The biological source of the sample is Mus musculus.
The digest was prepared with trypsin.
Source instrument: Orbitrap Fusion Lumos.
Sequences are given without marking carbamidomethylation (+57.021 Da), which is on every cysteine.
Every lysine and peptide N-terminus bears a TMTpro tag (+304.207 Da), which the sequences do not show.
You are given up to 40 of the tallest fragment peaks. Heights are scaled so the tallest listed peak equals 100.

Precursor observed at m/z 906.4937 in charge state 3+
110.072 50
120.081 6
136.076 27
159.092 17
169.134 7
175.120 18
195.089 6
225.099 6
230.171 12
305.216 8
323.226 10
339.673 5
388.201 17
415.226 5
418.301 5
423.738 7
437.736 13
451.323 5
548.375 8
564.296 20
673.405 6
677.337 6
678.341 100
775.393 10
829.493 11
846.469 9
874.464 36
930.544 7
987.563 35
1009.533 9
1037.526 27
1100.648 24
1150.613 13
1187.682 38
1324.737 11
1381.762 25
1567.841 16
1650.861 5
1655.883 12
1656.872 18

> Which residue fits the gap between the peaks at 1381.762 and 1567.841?
Gap: 186.079 | Match: tryptophan (W) | Residue mass: 186.079

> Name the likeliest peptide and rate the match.
SGDNPVYIWGHSLGTGVATNLVR
Confidence: 0.90

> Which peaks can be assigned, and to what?
imm(H) (110.072) | imm(Y) (136.076) | imm(W) (159.092) | y1 (175.120) | int(GH) (195.089) | int(HS) (225.099) | cleaved tag (305.216) | b3 (564.296) | y6 (673.405) | b4 (678.341) | b5 (775.393) | y8 (829.493) | a6 (846.469) | b6 (874.464) | y9 (930.544) | y10 (987.563) | a7 (1009.533) | b7 (1037.526) | y11 (1100.648) | b8 (1150.613) | y12 (1187.682) | y13 (1324.737) | y14 (1381.762) | y15 (1567.841)

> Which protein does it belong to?
Lysophosphatidylserine lipase ABHD12 (Abhd12, Q99LR1), residues 235 to 257.

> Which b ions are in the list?
b3, b4, b5, b6, b7 and b8.

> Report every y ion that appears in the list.
y1, y6, y8, y9, y10, y11, y12, y13, y14 and y15.

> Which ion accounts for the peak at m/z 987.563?
For m/z 987.563, the assignment is y10: the last 10 residues (GTGVATNLVR), charge 1+.